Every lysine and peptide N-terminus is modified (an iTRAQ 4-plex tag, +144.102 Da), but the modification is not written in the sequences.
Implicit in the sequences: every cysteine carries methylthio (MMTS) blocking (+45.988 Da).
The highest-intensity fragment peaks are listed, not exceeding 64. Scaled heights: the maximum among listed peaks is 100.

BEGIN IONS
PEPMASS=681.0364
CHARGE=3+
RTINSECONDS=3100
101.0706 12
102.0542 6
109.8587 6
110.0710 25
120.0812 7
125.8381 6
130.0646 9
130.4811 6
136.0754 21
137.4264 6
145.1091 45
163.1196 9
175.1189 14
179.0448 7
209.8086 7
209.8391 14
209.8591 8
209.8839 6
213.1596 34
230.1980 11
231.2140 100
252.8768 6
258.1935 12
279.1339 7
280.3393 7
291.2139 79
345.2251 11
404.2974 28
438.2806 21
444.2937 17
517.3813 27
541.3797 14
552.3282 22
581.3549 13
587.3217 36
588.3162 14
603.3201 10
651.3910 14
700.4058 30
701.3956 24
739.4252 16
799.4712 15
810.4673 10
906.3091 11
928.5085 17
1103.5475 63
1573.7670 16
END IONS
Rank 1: LSNQLVEGQNYVNFK
Probability: 0.99
Formula: C86[13C]6H145N23[15N]2O27
Mass error: -0.5 ppm
Intensity explained: 40%
Backbone bonds with an ion: 10 of 14
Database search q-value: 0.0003
Stretches of unproven order: N3-Q4, G8-Y11
Fragment ions:
101.0706 imm(Q)
102.0542 imm(E)
120.0812 imm(F)
136.0754 imm(Y)
145.1091 tag ion
230.1980 a1
258.1935 b1
291.2139 y1
345.2251 b2
438.2806 y2
552.3282 y3
587.3217 b4
651.3910 y4
700.4058 b5
799.4712 b6
928.5085 b7

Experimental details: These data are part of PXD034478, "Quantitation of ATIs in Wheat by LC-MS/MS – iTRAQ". Species in the dataset: Triticum aestivum and Triticum turgidum subsp. durum. Recorded for this sample: material: wholemeal flour (grain); extract: total extractable protein (50% 1-propanol, Tris-HCl, DTT), tryptic peptides; itraq mix: control cultivar (114, 116) and ATI-silenced line (115, 117). Proteins were proteolysed with trypsin. MS used: Q Exactive HF.